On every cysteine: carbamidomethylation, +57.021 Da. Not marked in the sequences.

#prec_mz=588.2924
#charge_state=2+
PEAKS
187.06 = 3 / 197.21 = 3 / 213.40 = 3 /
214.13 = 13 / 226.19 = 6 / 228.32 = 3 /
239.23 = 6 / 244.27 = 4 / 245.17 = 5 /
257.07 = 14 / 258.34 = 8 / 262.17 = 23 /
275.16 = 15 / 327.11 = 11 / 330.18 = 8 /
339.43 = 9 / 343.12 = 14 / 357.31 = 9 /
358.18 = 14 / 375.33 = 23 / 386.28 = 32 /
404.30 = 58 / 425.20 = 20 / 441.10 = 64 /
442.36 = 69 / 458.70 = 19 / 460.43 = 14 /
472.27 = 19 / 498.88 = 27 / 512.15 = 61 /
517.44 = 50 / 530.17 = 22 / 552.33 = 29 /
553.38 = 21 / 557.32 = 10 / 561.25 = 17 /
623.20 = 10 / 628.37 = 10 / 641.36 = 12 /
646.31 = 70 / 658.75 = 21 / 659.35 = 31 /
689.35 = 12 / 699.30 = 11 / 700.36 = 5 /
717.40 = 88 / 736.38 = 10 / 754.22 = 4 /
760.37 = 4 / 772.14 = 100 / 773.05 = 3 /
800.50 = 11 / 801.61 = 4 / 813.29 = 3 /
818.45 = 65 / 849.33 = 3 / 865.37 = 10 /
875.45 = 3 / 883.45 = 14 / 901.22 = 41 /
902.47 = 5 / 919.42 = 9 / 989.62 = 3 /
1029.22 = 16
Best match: DEDVAEIKEK
Match confidence: almost certain
PTMs: none; Chemical formula: C49H82N12O21; Calculated mass: 1174.5717 Da; Matched intensity: 45%; Backbone bonds with an ion: 5 of 9; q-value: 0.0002; Protein: Teichuronic acid biosynthesis protein TuaF (tuaF, O32269); Protein positions: 84-93; Protein's organism: Bacillus subtilis
Fragment assignments: 245.17 b2 | 404.30 y3 | 441.10 b4-H2O | 512.15 b5-H2O | 517.44 y4 | 530.17 b5 | 628.37 y5-H2O | 646.31 y5 | 659.35 b6 | 699.30 y6-H2O | 717.40 y6 | 754.22 b7-H2O | 772.14 b7 | 773.05 b7 13C | 883.45 b8-NH3

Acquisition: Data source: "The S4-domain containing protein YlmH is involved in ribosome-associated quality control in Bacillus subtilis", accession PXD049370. Sample species: Bacillus subtilis subsp. subtilis str. 168. Sample details: strain: 168; material: cells; medium: LB; extract: anti-FLAG affinity pull-down, in-gel tryptic digest. Digested with trypsin. The instrument used was Q Exactive Plus. Fragment m/z values are accurate only to about 0.5.